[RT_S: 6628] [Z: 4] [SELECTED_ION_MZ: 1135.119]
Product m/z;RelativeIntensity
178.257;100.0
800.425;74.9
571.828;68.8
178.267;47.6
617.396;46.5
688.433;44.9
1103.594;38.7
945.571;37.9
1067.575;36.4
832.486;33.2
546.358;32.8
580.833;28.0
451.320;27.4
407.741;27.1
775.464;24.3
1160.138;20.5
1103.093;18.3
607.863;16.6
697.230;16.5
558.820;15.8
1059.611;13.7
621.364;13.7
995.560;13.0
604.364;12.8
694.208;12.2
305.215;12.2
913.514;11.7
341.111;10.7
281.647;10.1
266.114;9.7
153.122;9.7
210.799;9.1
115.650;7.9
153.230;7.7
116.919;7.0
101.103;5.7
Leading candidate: (+304.21)-AAVAASGLNTVLEGDGQFTLLAPTNEAFEK(+304.21)IPAETLNR
Confidence: good
Mods: a TMTpro tag on the N-terminus and a TMTpro tag on K30; Elemental formula: C189[13C]14H328N48[15N]4O64; Calculated mass: 4536.4361 Da; Explained intensity: 46%; Measured neutral mass: 4536.447 Da; Residues whose order the peaks leave open: A1-V3, T10-L21, P23-K30, P32-R38
What each peak is: 305.215: cleaved tag, 546.358: b3, 617.396: b4, 688.433: b5, 775.464: b6, 800.425: y7, 832.486: b7, 913.514: y8, 945.571: b8, 1059.611: b9, 1067.575: y16(2+), 1103.093: y17(2+), 1103.594: y17(2+) 13C

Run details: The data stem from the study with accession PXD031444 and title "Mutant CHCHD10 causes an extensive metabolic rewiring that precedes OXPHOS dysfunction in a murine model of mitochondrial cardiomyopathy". The analysed material came from Mus musculus. The sample: material: heart. Enzymatic digestion was performed using trypsin. Setup: Orbitrap Fusion Lumos, HCD.